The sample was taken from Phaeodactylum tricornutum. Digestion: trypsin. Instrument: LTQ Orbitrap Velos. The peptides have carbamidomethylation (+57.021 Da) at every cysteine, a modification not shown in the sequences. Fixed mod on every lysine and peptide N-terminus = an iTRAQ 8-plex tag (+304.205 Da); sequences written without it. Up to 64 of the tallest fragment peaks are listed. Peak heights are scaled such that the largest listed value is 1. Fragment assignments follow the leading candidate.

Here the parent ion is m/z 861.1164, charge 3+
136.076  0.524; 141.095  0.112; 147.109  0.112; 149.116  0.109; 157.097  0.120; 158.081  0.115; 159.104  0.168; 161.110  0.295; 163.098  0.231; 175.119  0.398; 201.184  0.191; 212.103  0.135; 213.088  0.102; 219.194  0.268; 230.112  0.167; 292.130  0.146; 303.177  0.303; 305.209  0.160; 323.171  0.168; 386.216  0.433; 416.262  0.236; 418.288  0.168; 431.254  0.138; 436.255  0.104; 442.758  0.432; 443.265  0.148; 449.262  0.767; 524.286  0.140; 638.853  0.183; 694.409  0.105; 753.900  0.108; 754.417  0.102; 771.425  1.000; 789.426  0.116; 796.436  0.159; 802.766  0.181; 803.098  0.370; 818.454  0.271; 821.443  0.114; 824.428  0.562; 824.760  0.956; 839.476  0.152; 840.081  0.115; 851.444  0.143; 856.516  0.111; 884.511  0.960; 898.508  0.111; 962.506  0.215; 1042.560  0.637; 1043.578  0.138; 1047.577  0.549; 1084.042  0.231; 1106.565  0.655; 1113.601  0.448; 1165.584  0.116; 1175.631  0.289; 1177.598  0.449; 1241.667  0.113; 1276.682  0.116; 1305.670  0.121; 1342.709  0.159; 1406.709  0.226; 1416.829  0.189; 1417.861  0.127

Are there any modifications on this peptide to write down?
Yes. Mods: oxidation on M16.

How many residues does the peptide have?
Its length is 21 residues.

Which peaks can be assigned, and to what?
175.119 y1 | 303.177 y2 | 416.262 y3 | 962.506 y8 | 1106.565 y10 | 1177.598 y11 | 1305.670 y12 | 1406.709 y13 | 449.262 b2 | 771.425 b5 | 884.511 b6 | 1047.577 b7 | 1175.631 b8 | 1276.682 b9 | 898.508 y8-64 | 1042.560 y10-64 | 1113.601 y11-64 | 1342.709 y13-64 | 431.254 b2-18 | 856.516 a6 | 212.103 int. QT-18 | 230.112 int. QT | 292.130 int. YQ | 323.171 int. PPQ | 436.255 int. PPQL | 136.076 Y immonium

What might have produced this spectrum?
GSPPQLYQTQAGSGTM(ox)QLIQR - secure

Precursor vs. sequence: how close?
The calculated m/z is 861.1164, so the error is 0.0 ppm.